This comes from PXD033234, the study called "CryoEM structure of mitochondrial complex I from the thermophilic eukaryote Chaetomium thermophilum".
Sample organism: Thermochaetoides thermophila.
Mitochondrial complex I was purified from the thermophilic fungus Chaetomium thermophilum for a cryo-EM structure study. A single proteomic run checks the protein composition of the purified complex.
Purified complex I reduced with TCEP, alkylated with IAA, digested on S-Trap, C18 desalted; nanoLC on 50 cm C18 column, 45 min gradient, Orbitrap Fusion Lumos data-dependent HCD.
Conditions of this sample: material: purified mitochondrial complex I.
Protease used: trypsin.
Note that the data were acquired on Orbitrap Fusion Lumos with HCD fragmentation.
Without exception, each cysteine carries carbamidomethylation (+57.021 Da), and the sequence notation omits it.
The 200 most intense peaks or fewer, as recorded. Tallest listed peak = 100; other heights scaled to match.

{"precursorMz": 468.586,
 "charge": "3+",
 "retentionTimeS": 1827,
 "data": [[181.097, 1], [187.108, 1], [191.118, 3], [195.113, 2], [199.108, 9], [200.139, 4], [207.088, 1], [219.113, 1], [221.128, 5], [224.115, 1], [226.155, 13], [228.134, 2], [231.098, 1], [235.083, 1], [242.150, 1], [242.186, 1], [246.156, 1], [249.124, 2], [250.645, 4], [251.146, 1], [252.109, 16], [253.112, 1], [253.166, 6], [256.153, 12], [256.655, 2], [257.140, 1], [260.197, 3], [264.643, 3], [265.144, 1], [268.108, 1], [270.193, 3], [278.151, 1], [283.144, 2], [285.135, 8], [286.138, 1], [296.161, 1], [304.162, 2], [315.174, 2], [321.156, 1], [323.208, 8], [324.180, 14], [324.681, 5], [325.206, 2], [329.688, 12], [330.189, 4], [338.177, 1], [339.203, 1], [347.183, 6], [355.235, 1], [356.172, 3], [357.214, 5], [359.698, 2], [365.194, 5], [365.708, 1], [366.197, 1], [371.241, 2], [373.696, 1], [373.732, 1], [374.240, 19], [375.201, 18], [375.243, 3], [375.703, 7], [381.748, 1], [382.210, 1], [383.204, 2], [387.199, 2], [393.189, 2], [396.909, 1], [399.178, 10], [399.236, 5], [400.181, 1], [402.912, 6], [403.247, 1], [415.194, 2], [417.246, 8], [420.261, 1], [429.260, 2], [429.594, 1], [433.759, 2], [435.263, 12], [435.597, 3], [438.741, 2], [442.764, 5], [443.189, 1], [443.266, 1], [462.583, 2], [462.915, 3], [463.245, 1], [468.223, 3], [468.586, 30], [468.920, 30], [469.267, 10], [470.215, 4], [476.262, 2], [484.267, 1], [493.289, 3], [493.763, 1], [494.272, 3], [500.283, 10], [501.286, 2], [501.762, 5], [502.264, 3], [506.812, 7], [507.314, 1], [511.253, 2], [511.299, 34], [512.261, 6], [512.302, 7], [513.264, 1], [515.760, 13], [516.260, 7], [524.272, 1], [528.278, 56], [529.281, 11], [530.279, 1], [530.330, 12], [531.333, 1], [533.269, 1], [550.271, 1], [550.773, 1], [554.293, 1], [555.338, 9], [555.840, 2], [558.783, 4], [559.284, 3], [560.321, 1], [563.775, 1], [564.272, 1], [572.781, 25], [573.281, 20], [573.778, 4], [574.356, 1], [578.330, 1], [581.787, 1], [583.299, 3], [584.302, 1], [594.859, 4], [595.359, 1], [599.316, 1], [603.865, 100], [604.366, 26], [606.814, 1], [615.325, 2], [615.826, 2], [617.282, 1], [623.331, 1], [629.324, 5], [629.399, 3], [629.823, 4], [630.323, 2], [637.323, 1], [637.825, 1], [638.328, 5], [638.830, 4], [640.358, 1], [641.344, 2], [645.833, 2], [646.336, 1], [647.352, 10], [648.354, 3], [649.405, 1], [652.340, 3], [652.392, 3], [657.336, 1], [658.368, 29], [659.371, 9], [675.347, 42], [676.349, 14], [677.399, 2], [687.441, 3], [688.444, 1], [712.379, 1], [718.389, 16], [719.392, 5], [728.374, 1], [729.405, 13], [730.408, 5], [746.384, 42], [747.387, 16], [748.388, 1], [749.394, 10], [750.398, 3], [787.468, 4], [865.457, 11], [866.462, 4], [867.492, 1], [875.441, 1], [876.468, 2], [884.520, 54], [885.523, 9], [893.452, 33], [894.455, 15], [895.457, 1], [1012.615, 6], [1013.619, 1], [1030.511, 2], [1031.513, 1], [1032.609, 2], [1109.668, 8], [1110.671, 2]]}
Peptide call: IREEFAFHNLK
Est. probability: 0.99
Other possibilities: none
Modifications: none; Calculated monoisotopic mass: 1402.7357 Da; Share of listed intensity explained: 59%; Bond coverage: 10 of 10; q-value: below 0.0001; Protein match: Putative GTP binding protein (CTHT_0001700, G0RZ49); Order not shown by the fragments: none
Assigned peaks: b3-H2O++ at 191.118; int NL-CO at 200.139; int FA at 219.113; int HN-CO at 224.115; int NL at 228.134; y2-H2O+ at 242.186; int HN at 252.109; int HN M+1 at 253.112; b2-NH3+ at 253.166; y4++ at 256.153; y4++ M+1 at 256.655; int FH-CO at 257.140; y2+ at 260.197; b4++ at 264.643; b4++ M+1 at 265.144; b2+ at 270.193; int FH at 285.135; int FH M+1 at 286.138; y5++ at 329.688; y5++ M+1 at 330.189; b5++ at 338.177; int AFH at 356.172; y3-NH3+ at 357.214; int HNL at 365.194; int HNL M+1 at 366.197; a3+ at 371.241; b6++ at 373.696; y3+ at 374.240; y3+ M+1 at 375.243; b3-NH3+ at 382.210; int FHN at 399.178; b3+ at 399.236; int FHN M+1 at 400.181; int REE at 415.194; y7++ at 438.741; precursor-H2O+++ at 462.583; precursor-NH3+++ at 462.915; precursor-NH3+++ M+1 at 463.245; precursor+++ at 468.586; precursor+++ M+1 at 468.920; int AFHN at 470.215; y4-H2O+ at 493.289; y4-NH3+ at 494.272; a4+ at 500.283; a4+ M+1 at 501.286; b4-NH3+ at 511.253; y4+ at 511.299; int FHNL at 512.261; y4+ M+1 at 512.302; int FHNL M+1 at 513.264; b8++ at 515.760; b8++ M+1 at 516.260; b4+ at 528.278; b4+ M+1 at 529.281; y9-H2O++ at 558.783; y9-H2O++ M+1 at 559.284; b9-H2O++ at 563.775; b9-H2O++ M+1 at 564.272; b9++ at 572.781; b9++ M+1 at 573.281; b9++ M+2 at 573.778; b10++ at 629.324; b10++ M+1 at 629.823; b10++ M+2 at 630.323; y10-NH3++ at 637.323; y10-NH3++ M+1 at 637.825; y5-NH3+ at 641.344; y10++ at 645.833; y10++ M+1 at 646.336; a5+ at 647.352; a5+ M+1 at 648.354; b5-H2O+ at 657.336; y5+ at 658.368; y5+ M+1 at 659.371; b5+ at 675.347; b5+ M+1 at 676.349; y6-NH3+ at 712.379; a6+ at 718.389; a6+ M+1 at 719.392; b6-H2O+ at 728.374; y6+ at 729.405; y6+ M+1 at 730.408; b6+ at 746.384; b6+ M+1 at 747.387; b6+ M+2 at 748.388; a7+ at 865.457; a7+ M+1 at 866.462; b7-H2O+ at 875.441; y7+ at 876.468; b7+ at 893.452; b7+ M+1 at 894.455; b7+ M+2 at 895.457; b8+ at 1030.511; b8+ M+1 at 1031.513